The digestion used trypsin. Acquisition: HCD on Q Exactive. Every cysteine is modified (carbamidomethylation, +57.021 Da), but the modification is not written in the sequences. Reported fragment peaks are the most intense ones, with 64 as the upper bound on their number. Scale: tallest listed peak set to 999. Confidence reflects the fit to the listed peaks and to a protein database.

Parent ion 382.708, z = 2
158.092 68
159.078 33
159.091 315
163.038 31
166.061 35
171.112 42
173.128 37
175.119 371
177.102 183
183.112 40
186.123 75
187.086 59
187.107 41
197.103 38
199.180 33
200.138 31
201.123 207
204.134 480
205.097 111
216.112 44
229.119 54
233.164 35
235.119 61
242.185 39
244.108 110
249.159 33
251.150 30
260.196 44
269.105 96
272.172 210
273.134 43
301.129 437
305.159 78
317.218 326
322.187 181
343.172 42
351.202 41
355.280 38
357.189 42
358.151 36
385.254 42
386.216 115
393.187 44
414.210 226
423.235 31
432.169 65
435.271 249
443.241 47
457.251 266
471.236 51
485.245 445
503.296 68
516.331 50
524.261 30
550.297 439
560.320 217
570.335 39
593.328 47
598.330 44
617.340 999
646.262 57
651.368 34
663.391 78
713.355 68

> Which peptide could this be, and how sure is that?
FGGWLGK
Estimated confidence: very strong, 98%

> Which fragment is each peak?
m/z 159.091: imm W
m/z 177.102: a2
m/z 186.123: y2-H2O
m/z 187.086: b2-H2O
m/z 187.107: y2-NH3
m/z 204.134: y2
m/z 205.097: b2
m/z 244.108: b3-H2O
m/z 301.129: internal-GGW
m/z 317.218: y3
m/z 357.189: internal-GWL
m/z 414.210: internal-GGWL
m/z 503.296: y4
m/z 560.320: y5
m/z 617.340: y6

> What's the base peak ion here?
mz=617.340; ion=y6; description=the last 6 residues (GGWLGK), charge 1+

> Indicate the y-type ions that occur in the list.
y2, y3, y4, y5 and y6.

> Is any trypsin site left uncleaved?
The peptide contains none.